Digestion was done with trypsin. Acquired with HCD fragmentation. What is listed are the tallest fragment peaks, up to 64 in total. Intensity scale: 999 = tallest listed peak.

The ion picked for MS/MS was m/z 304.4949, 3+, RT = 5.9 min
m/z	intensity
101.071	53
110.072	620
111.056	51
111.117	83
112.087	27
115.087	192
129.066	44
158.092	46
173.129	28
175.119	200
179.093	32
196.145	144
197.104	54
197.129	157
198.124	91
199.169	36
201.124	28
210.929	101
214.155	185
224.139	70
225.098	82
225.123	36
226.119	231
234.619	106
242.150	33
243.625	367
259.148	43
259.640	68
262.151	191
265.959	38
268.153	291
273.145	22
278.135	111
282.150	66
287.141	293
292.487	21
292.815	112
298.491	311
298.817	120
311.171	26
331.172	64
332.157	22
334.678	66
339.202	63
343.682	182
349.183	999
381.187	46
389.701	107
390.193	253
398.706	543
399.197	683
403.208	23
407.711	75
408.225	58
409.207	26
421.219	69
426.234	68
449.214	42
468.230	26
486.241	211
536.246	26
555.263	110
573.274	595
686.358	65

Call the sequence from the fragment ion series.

Neutral mass 910.463 Da (precursor m/z 304.4949, 3+).

The y-ion series, read from the C-terminus, with a start of 19.018 (water plus a proton):
y1 175.119: +156.101 = R
y2 262.151: +87.032 = S
y3 349.183: +87.032 = S
y4 486.241: +137.058 = H
y5 573.274: +87.033 = S
y6 686.358: +113.084 = L/I
Step from the last y ion to MH+: 225.11 = a gap that could be P + Q

Stepping through the b ions from the N-terminus, beginning from a proton (1.007):
b2 226.119: +225.112 = a gap that could be P + Q
b3 339.202: +113.083 = L/I
b4 426.234: +87.032 = S

Sequence with mass gaps: <225.112>LSHSSR. L stands for leucine or isoleucine, which have the same mass.

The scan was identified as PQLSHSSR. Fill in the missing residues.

PQ weighs 225.111, for the gap of 225.112.
Calculated mass 910.462 Da; observed 910.463 Da.

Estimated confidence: 99%
Annotated peaks:
ion	m/z
y1	175.119
y2	262.151
y3	349.183
y4	486.241
y4 2+	243.625
y5	573.274
y5 2+	287.141
y6	686.358
y6 2+	343.682
y7 2+	407.711
b2	226.119
b3	339.202
b4	426.234
b5 2+	282.150
y1-NH3	158.092
y3-H2O	331.172
y3-NH3	332.157
y4-H2O	468.230
y4-H2O 2+	234.619
y5-H2O	555.263
y5-H2O 2+	278.135
y6-H2O 2+	334.678
y7-H2O 2+	398.706
y7-NH3 2+	399.197
b4-H2O	408.225
b4-NH3	409.207
b5-H2O 2+	273.145
a2	198.124
precursor-H2O 3+	298.491
precursor-NH3 3+	298.817
int LS-CO	173.129
int SH-CO	197.104
int LS	201.124
int QL-CO	214.155
int SH	225.098
int QL	242.150
Q immonium	101.071
H immonium	110.072
R-NH3 immonium	112.087